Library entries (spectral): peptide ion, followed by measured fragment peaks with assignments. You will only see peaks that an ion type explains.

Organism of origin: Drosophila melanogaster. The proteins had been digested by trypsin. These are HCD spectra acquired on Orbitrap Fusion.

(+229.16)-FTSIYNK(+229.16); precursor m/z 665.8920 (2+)
136.076 7 imm(Y)
230.170 100 intact tag
349.243 9 a1
376.275 32 y1
377.238 14 b1
473.292 22 y2-17
478.286 8 b2
490.318 12 y2
537.323 3 a3
547.307 4 b3-18
565.318 16 b3
650.407 5 a4
653.382 15 y3
678.402 10 b4
766.465 4 y4
841.463 6 b5
853.497 6 y5
954.546 8 y6
Match confidence: 0.99

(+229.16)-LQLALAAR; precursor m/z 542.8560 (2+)
143.082 3 internal-AA
157.109 2 y1-18
157.134 2 internal-LA-28
158.093 20 y1-17
175.119 78 y1
185.129 5 internal-LA
214.155 2 internal-QL-28
229.130 22 y2-17
230.171 75 intact tag
242.150 6 internal-QL
246.156 7 y2
256.166 4 internal-ALA
298.213 2 internal-LAL
300.167 16 y3-17
313.188 9 internal-QLA
315.260 26 a1
317.194 8 y3
343.255 36 b1
369.250 2 internal-LALA
413.251 4 y4-17
426.272 4 internal-QLAL
430.278 8 y4
443.319 5 a2
471.314 48 b2
484.289 2 y5-17
501.316 17 y5
533.852 7 prec-18^2
534.344 6 prec-17^2
556.403 9 a3
584.398 49 b3
614.400 22 y6
627.441 6 a4
655.436 100 b4
725.431 6 y7-17
740.526 5 a5
742.460 46 y7
768.521 59 b5
811.562 3 a6
839.558 40 b6
910.596 9 b7
Match confidence: 0.99